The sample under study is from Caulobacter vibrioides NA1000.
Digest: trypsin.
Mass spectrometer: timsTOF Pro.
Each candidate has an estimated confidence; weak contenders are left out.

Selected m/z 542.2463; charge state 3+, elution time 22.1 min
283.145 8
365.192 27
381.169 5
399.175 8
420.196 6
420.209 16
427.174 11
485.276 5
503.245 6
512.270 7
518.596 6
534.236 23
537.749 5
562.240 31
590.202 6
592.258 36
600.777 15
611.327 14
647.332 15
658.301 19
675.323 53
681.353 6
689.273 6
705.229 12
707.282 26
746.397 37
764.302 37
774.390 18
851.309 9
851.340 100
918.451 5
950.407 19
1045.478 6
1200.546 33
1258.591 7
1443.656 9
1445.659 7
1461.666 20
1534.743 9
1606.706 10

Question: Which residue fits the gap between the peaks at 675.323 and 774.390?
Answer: For a gap of 99.067, the match is valine (V), with residue mass 99.068.

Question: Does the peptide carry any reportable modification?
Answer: The answer is no.

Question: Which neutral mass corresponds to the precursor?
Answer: 1623.717 Da, where the mass equals 3 times (m/z − 1.00728).

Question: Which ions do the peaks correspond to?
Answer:
420.209  y4
592.258  y6 +GD
707.282  y7 +D
764.302  y8 +G
851.340  y9 +S
950.407  y10 +V
1200.546  y12 +HL
600.777  y12(2+)
1461.666  y14 +FN
562.240  b4
675.323  b5 +L
774.390  b6 +V
918.451  b8 +SG
689.273  y7-H2O
1045.478  y11-H2O
1443.656  y14-H2O
658.301  b5-NH3
283.145  a2
647.332  a5
746.397  a6
365.192  int(NHL)
399.175  int(FNH)

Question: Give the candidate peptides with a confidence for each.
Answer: YFNHLVSGDGDSADK
Est. probability: 99%

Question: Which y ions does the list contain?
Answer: y4, y6, y7, y8, y9, y10, y12 and y14.